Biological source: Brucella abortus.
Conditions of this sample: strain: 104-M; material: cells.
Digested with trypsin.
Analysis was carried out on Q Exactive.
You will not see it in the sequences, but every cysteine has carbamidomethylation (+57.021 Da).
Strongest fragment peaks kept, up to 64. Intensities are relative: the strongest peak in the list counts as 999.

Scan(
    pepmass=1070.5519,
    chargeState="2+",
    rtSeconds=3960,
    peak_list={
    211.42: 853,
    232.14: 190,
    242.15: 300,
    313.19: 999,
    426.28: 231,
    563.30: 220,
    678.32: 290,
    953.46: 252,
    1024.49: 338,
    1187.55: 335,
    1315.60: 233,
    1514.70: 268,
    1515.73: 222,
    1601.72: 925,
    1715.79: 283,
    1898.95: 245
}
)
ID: LQALLSAQQYAFQDSMIGR
Confidence in the match: firm
Runners-up: none
Modified residues: none; Precursor error: +5.1 ppm; Bonds covered: 12 of 18; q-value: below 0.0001; From protein: tRNA-2-methylthio-N(6)-dimethylallyladenosine synthase (miaB, Q57AB1)
Fragment matches: y2 = 232.14 | y5 = 563.30 | y6 = 678.32 | y8 = 953.46 | y9 = 1024.49 | y10 = 1187.55 | y11 = 1315.60 | y13 = 1514.70 | y14 = 1601.72 | y17 = 1898.95 | b2 = 242.15 | b3 = 313.19 | b4 = 426.28